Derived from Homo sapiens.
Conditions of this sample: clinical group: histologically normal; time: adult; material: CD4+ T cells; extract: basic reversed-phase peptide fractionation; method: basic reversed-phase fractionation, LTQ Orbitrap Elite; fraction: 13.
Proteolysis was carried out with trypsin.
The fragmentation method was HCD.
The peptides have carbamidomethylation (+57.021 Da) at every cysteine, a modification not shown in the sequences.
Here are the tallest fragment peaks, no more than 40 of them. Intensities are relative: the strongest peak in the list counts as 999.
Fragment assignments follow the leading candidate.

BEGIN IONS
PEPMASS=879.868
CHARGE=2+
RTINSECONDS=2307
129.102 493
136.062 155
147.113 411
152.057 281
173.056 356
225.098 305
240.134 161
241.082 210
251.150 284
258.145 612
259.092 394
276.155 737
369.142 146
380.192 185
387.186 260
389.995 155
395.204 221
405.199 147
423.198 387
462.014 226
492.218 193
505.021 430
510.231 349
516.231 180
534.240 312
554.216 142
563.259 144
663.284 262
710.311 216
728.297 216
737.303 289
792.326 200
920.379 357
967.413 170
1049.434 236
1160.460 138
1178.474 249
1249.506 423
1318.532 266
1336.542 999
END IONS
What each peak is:
ion	m/z
y1+	147.113
y2+	276.155
y3+	405.199
y4+	534.240
y5+	663.284
y6+	792.326
y8+	920.379
y9+	1049.434
y10+	1178.474
y11+	1249.506
y12+	1336.542
y13++	737.303
b1+	173.056
b3+	423.198
b4+	510.231
b6+	710.311
b9+	967.413
y1-H2O+	129.102
y3-H2O+	387.186
y4-H2O+	516.231
y10-H2O+	1160.460
y12-H2O+	1318.532
y13-H2O++	728.297
b4-H2O+	492.218
b5-H2O+	563.259
a2+	258.145
a3+	395.204
internal-HS	225.098
internal-EE-H2O	241.082
internal-LH	251.150
internal-EE	259.092
Peptide matches:
1. [Carbamyl]-ELHSAEEGAEEEEEK [confident, 99%]
Modifications: carbamylation on the N-terminus
Formula: C70H107N19O34
Calculated monoisotopic mass: 1757.7228 Da
Bonds covered: 13 of 14
Order not fixed by the main ion series: G8-A9